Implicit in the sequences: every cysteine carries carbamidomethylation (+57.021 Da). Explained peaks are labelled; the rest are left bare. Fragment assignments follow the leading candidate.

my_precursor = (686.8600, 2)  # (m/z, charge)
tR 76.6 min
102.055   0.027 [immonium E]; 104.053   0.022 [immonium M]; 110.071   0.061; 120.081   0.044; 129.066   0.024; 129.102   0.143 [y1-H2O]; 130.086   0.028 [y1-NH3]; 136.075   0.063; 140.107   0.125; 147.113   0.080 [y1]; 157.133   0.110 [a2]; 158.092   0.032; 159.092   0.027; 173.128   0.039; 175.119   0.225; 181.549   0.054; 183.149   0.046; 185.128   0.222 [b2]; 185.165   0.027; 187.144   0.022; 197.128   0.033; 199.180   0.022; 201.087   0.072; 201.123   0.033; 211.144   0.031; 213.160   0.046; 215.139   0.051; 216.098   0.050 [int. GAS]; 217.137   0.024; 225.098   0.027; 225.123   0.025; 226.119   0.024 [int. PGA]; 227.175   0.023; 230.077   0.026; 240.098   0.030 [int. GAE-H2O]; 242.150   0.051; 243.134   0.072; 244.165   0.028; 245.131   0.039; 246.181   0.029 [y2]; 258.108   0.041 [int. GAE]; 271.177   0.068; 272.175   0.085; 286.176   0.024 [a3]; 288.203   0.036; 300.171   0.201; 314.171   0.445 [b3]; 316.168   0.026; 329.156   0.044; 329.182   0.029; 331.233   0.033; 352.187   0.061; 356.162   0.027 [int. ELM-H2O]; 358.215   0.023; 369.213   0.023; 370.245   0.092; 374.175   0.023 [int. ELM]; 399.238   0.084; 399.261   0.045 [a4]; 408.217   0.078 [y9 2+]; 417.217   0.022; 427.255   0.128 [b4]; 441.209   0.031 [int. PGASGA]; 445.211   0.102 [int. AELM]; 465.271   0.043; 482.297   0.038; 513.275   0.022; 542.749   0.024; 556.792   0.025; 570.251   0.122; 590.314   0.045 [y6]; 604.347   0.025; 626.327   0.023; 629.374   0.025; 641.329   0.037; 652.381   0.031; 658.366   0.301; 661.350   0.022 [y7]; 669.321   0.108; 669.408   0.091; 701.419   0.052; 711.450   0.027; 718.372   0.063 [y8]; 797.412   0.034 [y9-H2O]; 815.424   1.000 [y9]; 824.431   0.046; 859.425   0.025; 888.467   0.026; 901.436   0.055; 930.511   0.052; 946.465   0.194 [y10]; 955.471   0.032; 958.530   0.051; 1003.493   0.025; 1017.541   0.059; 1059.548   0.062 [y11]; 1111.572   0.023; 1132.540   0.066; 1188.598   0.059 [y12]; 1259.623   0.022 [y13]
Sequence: IAELMPGASGAEVK (99%)
Backbone bonds with an ion: 10 of 13
Taxon: Homo sapiens

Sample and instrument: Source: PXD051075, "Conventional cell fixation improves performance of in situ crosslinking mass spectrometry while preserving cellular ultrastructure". The study's record names Escherichia coli and Homo sapiens. Experimental condition: strain: A549; material: cells; treatment: no fixation; dose: 1 mM labeling reagent; time: 30 min labeling; medium: Ham's F-12K with 10% FBS. The sample was digested using trypsin. The spectra come from Orbitrap Eclipse, and fragmentation was by HCD.